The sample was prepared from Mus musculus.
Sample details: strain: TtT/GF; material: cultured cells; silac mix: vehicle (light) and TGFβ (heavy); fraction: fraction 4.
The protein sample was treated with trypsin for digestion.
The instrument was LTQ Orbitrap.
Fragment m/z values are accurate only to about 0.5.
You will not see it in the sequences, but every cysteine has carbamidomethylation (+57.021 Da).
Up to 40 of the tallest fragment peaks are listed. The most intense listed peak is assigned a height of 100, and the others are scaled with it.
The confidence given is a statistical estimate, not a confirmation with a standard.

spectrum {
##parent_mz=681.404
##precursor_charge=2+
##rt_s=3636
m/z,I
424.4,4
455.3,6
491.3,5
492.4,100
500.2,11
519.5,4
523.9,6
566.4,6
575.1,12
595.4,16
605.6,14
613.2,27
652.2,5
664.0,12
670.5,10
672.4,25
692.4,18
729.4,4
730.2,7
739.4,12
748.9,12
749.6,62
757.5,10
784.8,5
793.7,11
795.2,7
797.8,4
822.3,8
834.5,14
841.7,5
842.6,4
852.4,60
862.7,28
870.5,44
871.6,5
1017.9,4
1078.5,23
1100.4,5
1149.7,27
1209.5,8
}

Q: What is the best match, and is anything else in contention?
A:
- VIASELGSLPELK(+6.02), probability 99%

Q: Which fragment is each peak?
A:
y4: 492.4
b5: 500.2
y11-H2O²⁺: 566.4
b6-H2O: 595.4
y5: 605.6
b6: 613.2
b7: 670.5
precursor-H2O²⁺: 672.4
y6: 692.4
a8: 729.4
b8-H2O: 739.4
y7: 749.6
b8: 757.5
b9-H2O: 852.4
y8: 862.7
b9: 870.5
b9 iso1: 871.6
y10: 1078.5
y11: 1149.7
b12: 1209.5

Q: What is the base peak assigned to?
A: The ion y4 accounts for m/z 492.4: the last 4 residues (PELK), charge 1+.

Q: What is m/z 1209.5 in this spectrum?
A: m/z 1209.5 = b12; the first 12 residues (VIASELGSLPEL), charge 1+.